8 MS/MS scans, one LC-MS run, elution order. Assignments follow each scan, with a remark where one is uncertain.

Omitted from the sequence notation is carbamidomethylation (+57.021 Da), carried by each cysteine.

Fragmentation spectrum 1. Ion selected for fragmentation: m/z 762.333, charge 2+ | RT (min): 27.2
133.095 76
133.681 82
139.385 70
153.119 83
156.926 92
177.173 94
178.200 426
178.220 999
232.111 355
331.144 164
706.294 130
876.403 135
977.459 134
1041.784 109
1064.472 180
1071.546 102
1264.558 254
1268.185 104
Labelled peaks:
mz,ion
706.29,y(6)+
876.40,y(8)+
977.46,y(9)+
1064.47,y(10)+
1264.56,y(12)+
331.14,b(3)+
232.11,a(2)+
Peptide: CVAESTAVCRAQGD
Match confidence: 0.90

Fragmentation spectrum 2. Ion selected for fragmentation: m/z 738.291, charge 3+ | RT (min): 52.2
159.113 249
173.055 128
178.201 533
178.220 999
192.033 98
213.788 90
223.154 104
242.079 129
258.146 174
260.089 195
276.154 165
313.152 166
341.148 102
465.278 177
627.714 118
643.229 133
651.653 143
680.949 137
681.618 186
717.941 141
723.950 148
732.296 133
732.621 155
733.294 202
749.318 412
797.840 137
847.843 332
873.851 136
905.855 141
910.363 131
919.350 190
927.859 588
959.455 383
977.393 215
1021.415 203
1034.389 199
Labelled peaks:
mz,ion
276.15,y(2)+
749.32,y(6)+
959.46,y(8)+
847.84,y(14)++
927.86,y(15)++
977.39,y(16)++
173.06,b(2)+
260.09,b(3)+
627.71,b(11)++
258.15,y(2)-H2O+
919.35,y(15)-NH3++
242.08,b(3)-H2O+
341.15,b(4)-H2O+
732.30,precursor-H2O+++
732.62,precursor-NH3+++
Peptide: GDSVCTESGWHPLPSCEEK, carrying a calcium ion in place of two protons (+37.947 Da) at an undetermined site
Match confidence: 0.40
Runners-up: something unlisted (0.60)

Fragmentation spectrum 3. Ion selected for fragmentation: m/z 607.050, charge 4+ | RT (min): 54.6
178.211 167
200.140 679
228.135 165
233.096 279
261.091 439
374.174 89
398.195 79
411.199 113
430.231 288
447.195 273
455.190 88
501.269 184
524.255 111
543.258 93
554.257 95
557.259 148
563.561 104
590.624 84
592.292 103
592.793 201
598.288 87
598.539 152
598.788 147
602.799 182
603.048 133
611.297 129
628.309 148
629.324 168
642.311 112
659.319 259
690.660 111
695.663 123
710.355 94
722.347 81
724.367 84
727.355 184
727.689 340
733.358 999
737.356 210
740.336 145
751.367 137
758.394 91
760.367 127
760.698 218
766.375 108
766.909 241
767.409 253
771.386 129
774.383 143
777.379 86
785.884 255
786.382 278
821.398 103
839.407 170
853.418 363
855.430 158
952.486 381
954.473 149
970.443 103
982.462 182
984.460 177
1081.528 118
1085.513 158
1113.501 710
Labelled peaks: none
Peptide: unassigned

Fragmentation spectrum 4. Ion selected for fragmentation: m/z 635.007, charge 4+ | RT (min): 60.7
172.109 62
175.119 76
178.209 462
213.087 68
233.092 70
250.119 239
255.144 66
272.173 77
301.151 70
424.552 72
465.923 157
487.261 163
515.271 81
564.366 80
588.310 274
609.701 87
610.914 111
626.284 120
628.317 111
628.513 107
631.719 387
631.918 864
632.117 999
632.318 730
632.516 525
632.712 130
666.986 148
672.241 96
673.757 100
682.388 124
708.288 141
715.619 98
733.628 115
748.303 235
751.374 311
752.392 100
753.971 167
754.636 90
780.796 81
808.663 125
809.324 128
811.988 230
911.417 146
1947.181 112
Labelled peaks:
mz,ion
175.12,y(1)+
272.17,y(2)+
487.26,y(4)+
588.31,y(5)+
751.37,y(6)+
626.28,y(10)++
809.32,y(14)++
753.97,y(19)+++
708.29,b(5)+
672.24,b(12)++
255.14,y(2)-NH3+
250.12,a(2)+
Peptide: NYCRNPDGDVGGPWCYTTNPR with a calcium ion in place of two protons (+37.947 Da) (unlocalised)
Match confidence: 0.90

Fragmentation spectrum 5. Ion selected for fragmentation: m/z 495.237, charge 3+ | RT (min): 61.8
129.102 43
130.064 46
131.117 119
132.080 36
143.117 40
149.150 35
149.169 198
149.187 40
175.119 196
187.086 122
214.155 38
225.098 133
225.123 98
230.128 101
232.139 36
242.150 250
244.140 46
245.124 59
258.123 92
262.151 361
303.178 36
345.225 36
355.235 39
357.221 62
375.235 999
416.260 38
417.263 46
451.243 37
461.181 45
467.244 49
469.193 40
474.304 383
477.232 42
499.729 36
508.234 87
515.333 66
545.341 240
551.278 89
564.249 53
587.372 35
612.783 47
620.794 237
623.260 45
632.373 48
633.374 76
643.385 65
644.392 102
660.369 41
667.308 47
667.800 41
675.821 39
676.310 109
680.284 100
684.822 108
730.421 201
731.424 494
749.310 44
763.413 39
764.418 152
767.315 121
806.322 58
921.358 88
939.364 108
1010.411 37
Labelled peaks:
mz,ion
175.12,y(1)+
262.15,y(2)+
375.24,y(3)+
474.30,y(4)+
545.34,y(5)+
660.37,y(6)+
242.15,b(2)+
355.24,b(3)+
508.23,b(4)+
623.26,b(5)+
680.28,b(6)+
767.32,b(7)+
939.36,b(9)+
1010.41,b(10)+
244.14,y(2)-H2O+
245.12,y(2)-NH3+
357.22,y(3)-H2O+
225.12,b(2)-NH3+
749.31,b(7)-H2O+
806.32,b(8)-H2O+
921.36,b(9)-H2O+
214.16,a(2)+
Peptide: IQIEDGSGDAVLSR plus an aluminium ion in place of three protons (+23.958 Da), site not determined
Match confidence: 0.90

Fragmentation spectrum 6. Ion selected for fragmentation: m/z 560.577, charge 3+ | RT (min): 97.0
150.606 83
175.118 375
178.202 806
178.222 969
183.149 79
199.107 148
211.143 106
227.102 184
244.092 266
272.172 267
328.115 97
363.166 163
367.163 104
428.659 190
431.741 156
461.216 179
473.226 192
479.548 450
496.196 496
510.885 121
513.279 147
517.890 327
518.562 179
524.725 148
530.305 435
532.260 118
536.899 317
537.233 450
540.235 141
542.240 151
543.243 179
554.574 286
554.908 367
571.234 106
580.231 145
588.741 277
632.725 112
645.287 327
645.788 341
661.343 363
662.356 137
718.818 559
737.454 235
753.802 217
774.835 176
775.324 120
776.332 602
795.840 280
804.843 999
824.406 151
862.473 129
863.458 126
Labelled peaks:
mz,ion
175.12,y(1)+
530.31,y(4)+
661.34,y(5)+
824.41,y(6)+
588.74,y(9)++
645.29,y(10)++
718.82,y(11)++
479.55,y(11)+++
776.33,y(12)++
517.89,y(12)+++
804.84,y(13)++
536.90,y(13)+++
244.09,b(3)+
513.28,y(4)-NH3+
461.22,y(7)-NH3++
580.23,y(9)-NH3++
795.84,y(13)-H2O++
554.57,precursor-H2O+++
537.23,y(13)+++ M+1
554.91,precursor-H2O+++ M+1
645.79,y(10)++ M+1
Peptide: AGDFLEANYMNLQR with a calcium ion in place of two protons (+37.947 Da) (unlocalised)
Match confidence: 0.90

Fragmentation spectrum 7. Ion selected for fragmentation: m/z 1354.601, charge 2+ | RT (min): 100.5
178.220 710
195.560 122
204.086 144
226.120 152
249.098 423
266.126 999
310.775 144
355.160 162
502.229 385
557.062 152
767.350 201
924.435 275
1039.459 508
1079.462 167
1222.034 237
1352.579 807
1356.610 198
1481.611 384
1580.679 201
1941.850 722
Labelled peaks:
mz,ion
924.44,y(7)+
1039.46,y(8)+
1352.58,y(11)+
1481.61,y(12)+
1580.68,y(13)+
1941.85,y(16)+
1222.03,y(20)++
266.13,b(2)+
767.35,b(6)+
1356.61,b(11)+
249.10,b(2)-NH3+
226.12,int(QP)
355.16,int(PQE)
502.23,int(PQEF)
Peptide: HQPQEFPTYVEPTN[Deamidated]DEICEAFR
Match confidence: 0.90

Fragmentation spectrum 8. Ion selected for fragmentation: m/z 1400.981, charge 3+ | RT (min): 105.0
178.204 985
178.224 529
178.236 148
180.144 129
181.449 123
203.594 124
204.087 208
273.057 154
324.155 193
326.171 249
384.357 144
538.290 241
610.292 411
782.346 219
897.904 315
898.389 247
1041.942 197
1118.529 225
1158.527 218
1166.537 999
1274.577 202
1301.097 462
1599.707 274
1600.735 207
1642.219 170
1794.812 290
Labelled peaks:
mz,ion
610.29,y(5)+
782.35,y(7)+
1794.81,y(15)+
897.90,y(15)++
1166.54,y(20)++
1301.10,y(23)++
1274.58,b(12)+
1599.71,b(15)+
324.16,int(PPE)
326.17,int(PLD)
538.29,int(PPELT)
Peptide: IPSCESSPVSTEPLDPTAPPELTPVVQECYHGDGQSYR as its M+1 isotope
Match confidence: 0.60
Runners-up: something unlisted (0.40)

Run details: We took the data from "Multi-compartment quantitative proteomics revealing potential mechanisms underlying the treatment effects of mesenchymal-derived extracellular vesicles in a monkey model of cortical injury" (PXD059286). The biological material was derived from Macaca mulatta. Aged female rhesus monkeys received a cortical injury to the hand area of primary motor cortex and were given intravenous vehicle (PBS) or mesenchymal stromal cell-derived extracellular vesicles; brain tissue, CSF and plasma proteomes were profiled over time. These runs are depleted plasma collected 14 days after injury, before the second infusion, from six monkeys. Sample conditions: material: depleted plasma; health: cortical injury of primary motor cortex; time: 14 days after injury (before second infusion). The digesting enzyme was trypsin. The instrument was Orbitrap Fusion Lumos, and the fragmentation method was HCD.